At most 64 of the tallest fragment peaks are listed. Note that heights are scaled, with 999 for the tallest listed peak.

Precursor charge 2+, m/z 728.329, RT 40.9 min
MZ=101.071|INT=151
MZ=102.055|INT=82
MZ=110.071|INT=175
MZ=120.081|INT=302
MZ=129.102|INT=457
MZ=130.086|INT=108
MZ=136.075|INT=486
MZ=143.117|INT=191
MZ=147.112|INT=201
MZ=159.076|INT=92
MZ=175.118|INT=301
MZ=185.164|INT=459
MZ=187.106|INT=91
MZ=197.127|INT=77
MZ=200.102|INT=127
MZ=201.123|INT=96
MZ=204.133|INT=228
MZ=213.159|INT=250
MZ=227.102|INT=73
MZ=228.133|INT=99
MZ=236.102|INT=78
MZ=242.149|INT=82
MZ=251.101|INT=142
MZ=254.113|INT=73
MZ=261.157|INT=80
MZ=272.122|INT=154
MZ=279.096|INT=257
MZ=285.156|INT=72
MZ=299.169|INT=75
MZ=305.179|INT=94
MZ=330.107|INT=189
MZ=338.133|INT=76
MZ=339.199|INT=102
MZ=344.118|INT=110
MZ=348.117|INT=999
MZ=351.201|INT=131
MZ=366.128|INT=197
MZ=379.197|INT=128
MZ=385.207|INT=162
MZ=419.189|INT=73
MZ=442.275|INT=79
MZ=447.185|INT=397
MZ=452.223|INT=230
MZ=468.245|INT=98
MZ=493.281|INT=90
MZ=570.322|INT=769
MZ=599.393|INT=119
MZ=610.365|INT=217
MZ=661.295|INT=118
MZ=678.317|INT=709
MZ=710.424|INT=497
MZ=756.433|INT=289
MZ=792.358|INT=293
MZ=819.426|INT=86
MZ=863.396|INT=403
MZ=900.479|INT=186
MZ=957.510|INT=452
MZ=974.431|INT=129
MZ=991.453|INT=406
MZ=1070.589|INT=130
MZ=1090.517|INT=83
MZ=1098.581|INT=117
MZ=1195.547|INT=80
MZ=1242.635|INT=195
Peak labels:
101.07,imm. Q
102.06,imm. E
136.08,imm. Y
251.10,a2
279.10,b2
299.17,VQA internal
338.13,a3
348.12,b3-H2O
366.13,b3
447.19,b4-H2O
452.22,y4
661.30,y6-NH3
678.32,y6
792.36,y7
863.40,y8
974.43,y9-NH3
991.45,y9
1090.52,y10
Putative IDs:
1. (fo)-SYSVQANPEGGRY | 0.75
2. S(fo)YSVQANPEGGRY | 0.05
3. SYS(fo)VQANPEGGRY | 0.05
Too few site-determining ions to place the modification firmly.
Precursor neutral mass: 1454.643 Da

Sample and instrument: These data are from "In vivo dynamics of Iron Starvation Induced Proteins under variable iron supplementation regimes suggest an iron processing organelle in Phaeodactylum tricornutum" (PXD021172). Sample species: Phaeodactylum tricornutum. Conditions of this sample: material: cells. The peptides result from digestion with trypsin. Measured on Q Exactive Plus.